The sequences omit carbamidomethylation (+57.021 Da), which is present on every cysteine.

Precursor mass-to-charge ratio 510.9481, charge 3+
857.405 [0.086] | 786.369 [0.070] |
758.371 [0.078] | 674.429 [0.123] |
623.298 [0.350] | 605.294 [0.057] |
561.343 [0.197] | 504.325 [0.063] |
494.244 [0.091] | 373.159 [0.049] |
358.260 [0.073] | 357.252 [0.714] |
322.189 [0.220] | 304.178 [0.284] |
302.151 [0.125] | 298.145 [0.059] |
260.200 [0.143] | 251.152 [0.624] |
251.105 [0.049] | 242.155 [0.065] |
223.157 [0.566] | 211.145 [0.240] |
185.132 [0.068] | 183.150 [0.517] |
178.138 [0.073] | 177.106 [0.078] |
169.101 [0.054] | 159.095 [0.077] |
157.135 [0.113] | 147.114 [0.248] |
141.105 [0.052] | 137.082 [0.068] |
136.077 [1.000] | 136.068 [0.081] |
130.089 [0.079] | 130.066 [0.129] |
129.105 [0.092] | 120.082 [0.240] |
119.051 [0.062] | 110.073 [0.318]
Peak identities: 147.114 -> y1 +K; 260.200 -> y2 +I; 357.252 -> y3 +P; 504.325 -> y4 +F; 561.343 -> y5 +G; 674.429 -> y6 +I; 251.152 -> b2 +HL; 322.189 -> b3 +A; 623.298 -> b5 +WD; 786.369 -> b6 +Y; 857.405 -> b7 +A; 129.105 -> y1-18; 130.089 -> y1-17; 304.178 -> b3-18; 605.294 -> b5-18; 223.157 -> a2; 758.371 -> a6; 157.135 -> int(LA-28); 183.150 -> int(PI-28); 185.132 -> int(LA); 211.145 -> int(PI); 302.151 -> int(GFP); 110.073 -> imm. H; 120.082 -> imm. F; 136.077 -> imm. Y; 159.095 -> imm. W; 137.082 -> imm. Y isotope
Assignment: HLAWDYAIGFPIK (near certain)
Precursor mass error: +12.6 ppm
Stretches of unproven order: H1-L2, W4-D5

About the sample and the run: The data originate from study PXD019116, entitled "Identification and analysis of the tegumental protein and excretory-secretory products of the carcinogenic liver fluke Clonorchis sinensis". The study's record names Rattus norvegicus and Clonorchis sinensis. Recorded for this sample: time: adult stage. The protease used was trypsin. The instrument was LTQ Orbitrap Elite.